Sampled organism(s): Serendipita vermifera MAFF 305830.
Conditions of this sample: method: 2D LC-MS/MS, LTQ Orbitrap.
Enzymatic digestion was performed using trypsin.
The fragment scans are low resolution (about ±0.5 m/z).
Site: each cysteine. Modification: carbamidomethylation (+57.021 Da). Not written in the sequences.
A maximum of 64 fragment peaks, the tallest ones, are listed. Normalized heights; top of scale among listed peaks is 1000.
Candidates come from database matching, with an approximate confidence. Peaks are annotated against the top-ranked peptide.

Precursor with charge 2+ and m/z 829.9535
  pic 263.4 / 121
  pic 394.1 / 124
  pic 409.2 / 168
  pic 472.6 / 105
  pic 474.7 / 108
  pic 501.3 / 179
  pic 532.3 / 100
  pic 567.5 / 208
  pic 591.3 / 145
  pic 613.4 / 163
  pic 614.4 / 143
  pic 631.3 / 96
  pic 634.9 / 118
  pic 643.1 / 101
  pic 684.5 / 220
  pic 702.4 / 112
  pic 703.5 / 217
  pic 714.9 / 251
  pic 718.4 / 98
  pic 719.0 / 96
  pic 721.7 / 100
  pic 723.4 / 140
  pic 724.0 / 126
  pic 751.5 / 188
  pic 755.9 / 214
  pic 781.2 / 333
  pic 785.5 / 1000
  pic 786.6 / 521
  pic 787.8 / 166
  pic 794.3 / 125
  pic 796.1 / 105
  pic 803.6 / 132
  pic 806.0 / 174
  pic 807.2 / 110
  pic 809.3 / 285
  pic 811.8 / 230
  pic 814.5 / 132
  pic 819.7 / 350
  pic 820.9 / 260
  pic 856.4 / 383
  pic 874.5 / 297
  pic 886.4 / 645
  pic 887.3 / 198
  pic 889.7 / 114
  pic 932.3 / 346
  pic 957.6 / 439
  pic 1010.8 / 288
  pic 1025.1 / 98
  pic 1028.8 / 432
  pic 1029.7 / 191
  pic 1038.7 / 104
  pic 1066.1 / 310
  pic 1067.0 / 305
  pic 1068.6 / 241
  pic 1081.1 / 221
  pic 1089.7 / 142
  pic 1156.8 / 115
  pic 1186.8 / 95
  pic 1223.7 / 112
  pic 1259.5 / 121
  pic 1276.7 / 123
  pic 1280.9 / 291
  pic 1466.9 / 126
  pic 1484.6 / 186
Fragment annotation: 532.3 (a(6)); 613.4 (b(7)-H2O); 631.3 (b(7)); 643.1 (y(12)++); 684.5 (b(8)-H2O); 702.4 (b(8)); 785.5 (y(6)); 786.6 (y(6) isotope); 874.5 (b(10)); 886.4 (y(7)); 887.3 (y(7) isotope); 957.6 (y(8)); 1028.8 (y(9)); 1029.7 (y(9) isotope); 1156.8 (y(11)); 1466.9 (b(15)-H2O)
Call: FGGLQGAAATPITIWR [0.99]
Modified residues: none | Monoisotopic mass: 1657.8940 Da | Error: -1.0 ppm | Explained intensity: 35% | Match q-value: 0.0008 | Species: Serendipita vermifera